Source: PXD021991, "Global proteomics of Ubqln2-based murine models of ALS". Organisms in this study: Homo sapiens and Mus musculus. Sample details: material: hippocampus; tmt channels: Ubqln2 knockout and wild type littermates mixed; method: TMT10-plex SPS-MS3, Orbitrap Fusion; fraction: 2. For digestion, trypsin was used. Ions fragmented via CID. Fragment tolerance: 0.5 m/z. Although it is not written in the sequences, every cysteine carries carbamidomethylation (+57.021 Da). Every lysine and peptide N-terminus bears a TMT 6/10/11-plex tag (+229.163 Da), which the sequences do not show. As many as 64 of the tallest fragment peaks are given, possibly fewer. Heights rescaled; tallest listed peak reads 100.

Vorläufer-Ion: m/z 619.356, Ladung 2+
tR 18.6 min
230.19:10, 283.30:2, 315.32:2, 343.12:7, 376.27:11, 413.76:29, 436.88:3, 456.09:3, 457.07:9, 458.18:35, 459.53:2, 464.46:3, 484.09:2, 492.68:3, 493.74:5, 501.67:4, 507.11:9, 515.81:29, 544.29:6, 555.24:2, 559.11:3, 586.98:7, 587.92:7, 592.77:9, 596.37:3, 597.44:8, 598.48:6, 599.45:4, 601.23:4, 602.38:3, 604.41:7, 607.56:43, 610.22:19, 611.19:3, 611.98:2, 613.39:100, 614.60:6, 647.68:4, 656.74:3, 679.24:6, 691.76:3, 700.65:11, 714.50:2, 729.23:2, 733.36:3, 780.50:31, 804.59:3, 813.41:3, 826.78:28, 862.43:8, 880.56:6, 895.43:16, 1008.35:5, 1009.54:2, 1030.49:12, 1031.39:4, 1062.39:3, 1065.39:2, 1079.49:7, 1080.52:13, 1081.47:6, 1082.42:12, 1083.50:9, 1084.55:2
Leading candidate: LDTSSEK (prob. 0.95)
Formula: C47[13C]8H94N10[15N]2O19 | Monoisotopic mass: 1236.6967 Da | Matched intensity: 21% | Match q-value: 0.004 | Observed mass: 1236.697 Da | Order taken from the database: T3-S5
Peak annotations: 315.32 a1; 343.12 b1; 376.27 y1; 458.18 b2; 610.22 p-H2O++; 733.36 b5; 780.50 y5; 862.43 b6; 895.43 y6